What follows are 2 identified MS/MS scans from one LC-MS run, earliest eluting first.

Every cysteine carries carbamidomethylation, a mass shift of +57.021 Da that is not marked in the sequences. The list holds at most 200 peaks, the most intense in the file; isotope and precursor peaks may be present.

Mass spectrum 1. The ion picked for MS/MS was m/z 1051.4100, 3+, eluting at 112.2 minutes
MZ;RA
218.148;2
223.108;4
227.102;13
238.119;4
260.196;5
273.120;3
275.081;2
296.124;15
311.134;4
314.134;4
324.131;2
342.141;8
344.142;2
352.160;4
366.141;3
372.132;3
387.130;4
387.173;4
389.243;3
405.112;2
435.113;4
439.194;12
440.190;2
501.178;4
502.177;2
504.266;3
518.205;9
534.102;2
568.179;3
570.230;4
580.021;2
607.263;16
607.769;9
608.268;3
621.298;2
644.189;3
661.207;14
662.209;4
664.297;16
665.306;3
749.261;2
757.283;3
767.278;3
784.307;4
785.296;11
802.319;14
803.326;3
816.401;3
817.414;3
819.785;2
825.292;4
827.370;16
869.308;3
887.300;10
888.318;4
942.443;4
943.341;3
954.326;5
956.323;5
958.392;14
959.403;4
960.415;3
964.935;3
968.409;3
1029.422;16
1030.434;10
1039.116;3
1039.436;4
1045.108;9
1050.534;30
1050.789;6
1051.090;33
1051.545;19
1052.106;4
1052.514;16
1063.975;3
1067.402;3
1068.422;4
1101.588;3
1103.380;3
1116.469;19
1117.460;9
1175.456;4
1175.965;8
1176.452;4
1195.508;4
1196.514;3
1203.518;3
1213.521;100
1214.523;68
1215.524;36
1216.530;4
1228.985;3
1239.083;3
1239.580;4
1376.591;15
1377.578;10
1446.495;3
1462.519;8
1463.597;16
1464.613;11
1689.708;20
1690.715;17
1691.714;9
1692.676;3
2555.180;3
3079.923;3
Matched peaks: internal-PE at 227.102 | y2 at 260.196 | b3 at 273.120 | internal-NC at 275.081 | internal-PES-H2O at 296.124 | internal-PES at 314.134 | b4-H2O at 342.141 | internal-PNC at 372.132 | internal-PEC at 387.130 | y3 at 389.243 | internal-CNC at 435.113 | b5-H2O at 439.194 | internal-PECN at 501.178 | internal-PECN M+1 at 502.177 | y4 at 504.266 | y10++ at 607.263 | y10++ M+1 at 607.769 | y10++ M+2 at 608.268 | internal-PECNC at 661.207 | internal-PECNC M+1 at 662.209 | y5 at 664.297 | y5 M+1 at 665.306 | b8-H2O at 784.307 | b8-NH3 at 785.296 | b8 at 802.319 | b8 M+1 at 803.326 | y6 at 827.370 | y7 at 958.392 | y7 M+1 at 959.403 | y8 at 1029.422 | y9 at 1116.469 | y19++ at 1175.456 | y19++ M+1 at 1175.965 | y10-H2O at 1195.508 | y10-H2O M+1 at 1196.514 | y10 at 1213.521 | y10 M+1 at 1214.523 | y10 M+2 at 1215.524 | y10 M+3 at 1216.530 | y11 at 1376.591 | b13 at 1462.519 | y12 at 1463.597 | y12 M+1 at 1464.613 | y14 at 1689.708 | y14 M+1 at 1690.715 | y14 M+2 at 1691.714
Proposed peptide: GQSSPNCAPECNCPESYPSAMYCDELK with an M+1 precursor
Estimated probability: 0.90

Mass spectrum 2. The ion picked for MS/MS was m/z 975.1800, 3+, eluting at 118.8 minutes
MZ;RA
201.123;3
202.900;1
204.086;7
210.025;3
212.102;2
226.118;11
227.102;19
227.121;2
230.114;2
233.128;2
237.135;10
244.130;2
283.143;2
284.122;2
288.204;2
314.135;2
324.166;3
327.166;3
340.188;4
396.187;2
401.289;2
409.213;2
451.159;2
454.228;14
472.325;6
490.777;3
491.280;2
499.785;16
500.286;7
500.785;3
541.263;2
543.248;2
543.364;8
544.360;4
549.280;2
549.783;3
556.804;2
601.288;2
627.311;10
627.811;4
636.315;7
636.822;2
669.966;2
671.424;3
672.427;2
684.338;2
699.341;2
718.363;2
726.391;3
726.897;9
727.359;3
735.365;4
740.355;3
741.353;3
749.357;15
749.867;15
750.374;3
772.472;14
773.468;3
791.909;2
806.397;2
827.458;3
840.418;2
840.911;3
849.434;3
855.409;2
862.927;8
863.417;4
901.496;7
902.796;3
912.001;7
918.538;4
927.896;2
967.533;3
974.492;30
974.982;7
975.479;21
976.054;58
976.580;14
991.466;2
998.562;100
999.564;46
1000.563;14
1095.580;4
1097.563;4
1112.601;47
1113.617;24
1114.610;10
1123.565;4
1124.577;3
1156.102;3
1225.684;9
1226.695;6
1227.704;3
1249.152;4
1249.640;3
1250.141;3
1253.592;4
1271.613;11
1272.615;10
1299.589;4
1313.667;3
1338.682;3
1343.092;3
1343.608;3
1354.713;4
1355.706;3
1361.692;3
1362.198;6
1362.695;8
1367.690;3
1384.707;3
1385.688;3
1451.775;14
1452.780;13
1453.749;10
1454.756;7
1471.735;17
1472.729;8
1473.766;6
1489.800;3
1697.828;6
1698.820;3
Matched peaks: b2 at 201.123 | internal-NP at 212.102 | internal-PQ at 226.118 | internal-PE at 227.102 | internal-PQ M+1 at 227.121 | internal-QT at 230.114 | y2 at 288.204 | internal-SPE at 314.135 | internal-PQT at 327.166 | internal-PEI at 340.188 | y3 at 401.289 | b4-NH3 at 409.213 | internal-PEIN at 454.228 | y4 at 472.325 | y9-H2O++ at 490.777 | y9-H2O++ M+1 at 491.280 | y9++ at 499.785 | y9++ M+1 at 500.286 | y9++ M+2 at 500.785 | y5 at 543.364 | b10++ at 549.280 | b10++ M+1 at 549.783 | y10++ at 556.804 | y6 at 671.424 | y6 M+1 at 672.427 | b13-NH3++ at 684.338 | internal-PQTSER at 699.341 | y13++ at 726.391 | y13++ M+1 at 726.897 | b14-H2O++ at 727.359 | y7 at 772.472 | b16-H2O++ at 840.418 | b16++ at 849.434 | y8 at 901.496 | y9 at 998.562 | y9 M+1 at 999.564 | y9 M+2 at 1000.563 | y10-NH3 at 1095.580 | b10 at 1097.563 | y10 at 1112.601 | y11 at 1225.684 | y11 M+1 at 1226.695 | y11 M+2 at 1227.704 | y23++ at 1249.152 | y12 at 1354.713 | y12 M+1 at 1355.706 | y25++ at 1361.692 | y25++ M+1 at 1362.198 | y25++ M+2 at 1362.695 | b13-NH3 at 1367.690 | b13 at 1384.707 | y13 at 1451.775 | y13 M+1 at 1452.780 | b14-H2O at 1453.749 | b14-H2O M+1 at 1454.756 | b14 at 1471.735 | b14 M+1 at 1472.729 | b16 at 1697.828 | b16 M+1 at 1698.820
Proposed peptide: LSPQTSERPTLSSSPEINPETQAALIR with an M+1 precursor
Estimated probability: 0.90

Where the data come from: Taxonomy: Homo sapiens. Sample conditions: material: saphenous vein tissue; clinical group: normal saphenous vein; extract: 4 M guanidine hydrochloride extract. MS2 fragmentation method: HCD.